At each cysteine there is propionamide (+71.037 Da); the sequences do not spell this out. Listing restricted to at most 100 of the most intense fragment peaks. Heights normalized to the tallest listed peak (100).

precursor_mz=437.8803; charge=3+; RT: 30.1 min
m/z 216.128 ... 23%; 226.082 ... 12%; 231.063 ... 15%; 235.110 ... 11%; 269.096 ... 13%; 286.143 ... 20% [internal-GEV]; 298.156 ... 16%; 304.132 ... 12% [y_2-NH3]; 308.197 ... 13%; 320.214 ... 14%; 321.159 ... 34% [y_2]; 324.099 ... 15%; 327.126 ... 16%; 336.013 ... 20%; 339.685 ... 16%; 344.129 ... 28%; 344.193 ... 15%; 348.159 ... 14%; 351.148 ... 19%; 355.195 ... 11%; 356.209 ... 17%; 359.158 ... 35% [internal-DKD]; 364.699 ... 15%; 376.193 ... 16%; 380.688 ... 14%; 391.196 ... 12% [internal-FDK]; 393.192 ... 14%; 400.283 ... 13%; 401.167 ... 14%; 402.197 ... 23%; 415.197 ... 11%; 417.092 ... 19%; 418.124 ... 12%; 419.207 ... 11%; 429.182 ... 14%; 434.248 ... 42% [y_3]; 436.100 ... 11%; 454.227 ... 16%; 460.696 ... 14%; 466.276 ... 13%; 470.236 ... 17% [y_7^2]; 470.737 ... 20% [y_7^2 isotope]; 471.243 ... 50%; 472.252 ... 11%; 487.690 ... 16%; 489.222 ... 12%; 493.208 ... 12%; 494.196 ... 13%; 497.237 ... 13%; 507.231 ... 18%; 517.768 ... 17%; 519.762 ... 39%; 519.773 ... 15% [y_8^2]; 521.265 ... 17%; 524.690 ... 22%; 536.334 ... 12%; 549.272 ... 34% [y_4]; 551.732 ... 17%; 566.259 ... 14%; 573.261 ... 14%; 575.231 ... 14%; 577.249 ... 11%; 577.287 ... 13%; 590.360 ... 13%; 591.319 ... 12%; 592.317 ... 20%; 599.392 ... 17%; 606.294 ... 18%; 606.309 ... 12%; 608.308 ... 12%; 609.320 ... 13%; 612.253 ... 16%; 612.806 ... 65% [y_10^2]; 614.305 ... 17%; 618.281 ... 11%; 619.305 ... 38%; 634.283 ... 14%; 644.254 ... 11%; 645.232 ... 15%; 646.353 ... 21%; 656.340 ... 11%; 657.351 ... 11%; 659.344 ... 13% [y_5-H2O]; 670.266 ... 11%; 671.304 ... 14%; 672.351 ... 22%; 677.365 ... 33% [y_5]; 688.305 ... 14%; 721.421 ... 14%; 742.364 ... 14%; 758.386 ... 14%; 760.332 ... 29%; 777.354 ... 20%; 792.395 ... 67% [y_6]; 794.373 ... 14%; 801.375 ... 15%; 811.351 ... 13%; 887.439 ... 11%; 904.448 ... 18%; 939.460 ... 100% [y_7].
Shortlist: {"SGEVFDKDLCK": 0.99}
Molecular formula: C56H90N14O20S
Calculated monoisotopic mass: 1310.6177 Da
Error: +1.1 ppm
Explained intensity: 28%
Bond coverage: 8 of 10
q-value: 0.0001
Protein: Disheveled-associated activator of morphogenesis 2 (DAAM2, Q86T65)
Precursor neutral mass: 1310.619 Da

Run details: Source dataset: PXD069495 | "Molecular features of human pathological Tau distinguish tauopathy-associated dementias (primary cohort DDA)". The biological source of the sample is Homo sapiens. Experimental condition: material: cerebral cortex; clinical group: Alzheimer disease; extract: sarkosyl-insoluble fraction. The protein sample was treated with trypsin for digestion. The measurements were made on timsTOF Pro.